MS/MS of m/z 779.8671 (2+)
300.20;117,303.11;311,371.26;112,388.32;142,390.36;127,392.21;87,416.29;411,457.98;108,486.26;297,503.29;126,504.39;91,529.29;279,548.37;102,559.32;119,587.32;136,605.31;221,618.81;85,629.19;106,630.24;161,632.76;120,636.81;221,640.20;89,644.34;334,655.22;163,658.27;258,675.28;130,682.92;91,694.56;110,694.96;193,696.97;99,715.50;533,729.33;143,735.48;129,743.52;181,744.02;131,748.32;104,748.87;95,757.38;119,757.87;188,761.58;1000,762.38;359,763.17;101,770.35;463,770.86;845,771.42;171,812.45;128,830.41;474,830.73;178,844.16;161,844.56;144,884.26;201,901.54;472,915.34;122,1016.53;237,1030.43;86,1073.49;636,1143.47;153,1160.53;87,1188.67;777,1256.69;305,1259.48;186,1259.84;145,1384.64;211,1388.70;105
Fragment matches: y2 +QR = 303.11; y3 +L = 416.29; y4 +L = 529.29; y5 +D = 644.34; y6 +A = 715.50; y7 +D = 830.41; y8 +A = 901.54; y9 +D = 1016.53; y10 +G = 1073.49; y11 +D = 1188.67; y12 +A = 1259.48; y13 +E = 1388.70; y13^2 = 694.96; b3 +VAE = 300.20; b4 +A = 371.26; b5 +D = 486.26; b7 +GD = 658.27; b8 +A = 729.33; b9 +D = 844.16; b10 +A = 915.34; b11 +D = 1030.43; b12 +L = 1143.47; b13 +L = 1256.69; b14 +Q = 1384.64; y7-H2O = 812.45; b7-H2O = 640.20; y12^2 or a7 = 630.24; prec-H2O^2 = 770.86
Rank 1: VAEADGDADADLLQR
Reliability: 0.99
Other contenders: none found
PTMs: none
Molecular formula: C63H103N19O27
Mass error: -4.8 ppm
Explained intensity: 57%
Backbone bonds with an ion: 13 of 14
Precursor neutral mass: 1557.720 Da
Order taken from the database: V1-A2

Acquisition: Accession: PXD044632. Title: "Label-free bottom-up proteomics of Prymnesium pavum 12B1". Taxonomy: Prymnesium parvum. Sample details: strain: 12B1; material: lyophilized cell pellet; extract: tryptic peptides (urea/SDS lysate). The sample was digested using trypsin. Fragmentation was carried out by CID, with Orbitrap Fusion as the instrument. Fragment m/z values are accurate only to about 0.5.